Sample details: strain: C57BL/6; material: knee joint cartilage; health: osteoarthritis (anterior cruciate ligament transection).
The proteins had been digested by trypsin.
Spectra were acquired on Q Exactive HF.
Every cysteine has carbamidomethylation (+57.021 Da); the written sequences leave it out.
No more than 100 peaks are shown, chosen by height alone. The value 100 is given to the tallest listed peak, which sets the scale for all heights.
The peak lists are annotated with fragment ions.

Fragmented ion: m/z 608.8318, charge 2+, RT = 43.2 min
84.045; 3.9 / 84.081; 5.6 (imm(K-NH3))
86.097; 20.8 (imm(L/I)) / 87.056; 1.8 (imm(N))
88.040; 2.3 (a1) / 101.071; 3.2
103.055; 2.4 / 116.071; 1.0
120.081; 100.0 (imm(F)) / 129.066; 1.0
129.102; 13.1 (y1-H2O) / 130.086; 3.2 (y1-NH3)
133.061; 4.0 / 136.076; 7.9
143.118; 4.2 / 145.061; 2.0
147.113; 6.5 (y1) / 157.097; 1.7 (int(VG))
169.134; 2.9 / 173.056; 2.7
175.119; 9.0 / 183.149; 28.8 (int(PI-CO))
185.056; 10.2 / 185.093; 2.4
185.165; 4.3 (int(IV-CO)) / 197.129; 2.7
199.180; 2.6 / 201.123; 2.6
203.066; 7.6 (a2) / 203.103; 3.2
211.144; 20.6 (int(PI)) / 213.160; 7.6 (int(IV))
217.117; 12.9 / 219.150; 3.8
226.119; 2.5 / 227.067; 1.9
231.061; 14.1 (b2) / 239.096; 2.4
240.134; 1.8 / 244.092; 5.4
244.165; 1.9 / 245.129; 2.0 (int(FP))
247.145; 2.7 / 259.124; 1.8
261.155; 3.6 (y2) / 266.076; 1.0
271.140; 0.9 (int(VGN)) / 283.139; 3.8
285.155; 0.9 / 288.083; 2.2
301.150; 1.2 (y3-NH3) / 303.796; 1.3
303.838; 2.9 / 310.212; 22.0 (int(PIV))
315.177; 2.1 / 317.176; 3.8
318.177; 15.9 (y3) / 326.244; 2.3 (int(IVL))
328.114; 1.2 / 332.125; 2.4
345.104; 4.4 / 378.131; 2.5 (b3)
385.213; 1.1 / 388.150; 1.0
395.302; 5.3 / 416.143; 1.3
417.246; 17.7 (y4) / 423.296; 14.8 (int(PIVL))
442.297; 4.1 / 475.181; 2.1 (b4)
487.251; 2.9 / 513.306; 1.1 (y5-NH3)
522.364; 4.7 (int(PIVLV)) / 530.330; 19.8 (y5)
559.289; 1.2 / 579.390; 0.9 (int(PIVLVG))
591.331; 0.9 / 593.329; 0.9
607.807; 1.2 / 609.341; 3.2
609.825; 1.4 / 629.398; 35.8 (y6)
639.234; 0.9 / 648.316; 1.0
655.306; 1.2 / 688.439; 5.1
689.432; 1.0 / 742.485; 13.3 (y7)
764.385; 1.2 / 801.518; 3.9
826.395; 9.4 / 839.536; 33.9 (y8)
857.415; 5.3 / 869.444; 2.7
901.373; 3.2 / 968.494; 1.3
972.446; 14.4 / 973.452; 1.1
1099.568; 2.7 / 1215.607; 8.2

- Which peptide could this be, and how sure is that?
  1) DDFPIVLVGNK [99%]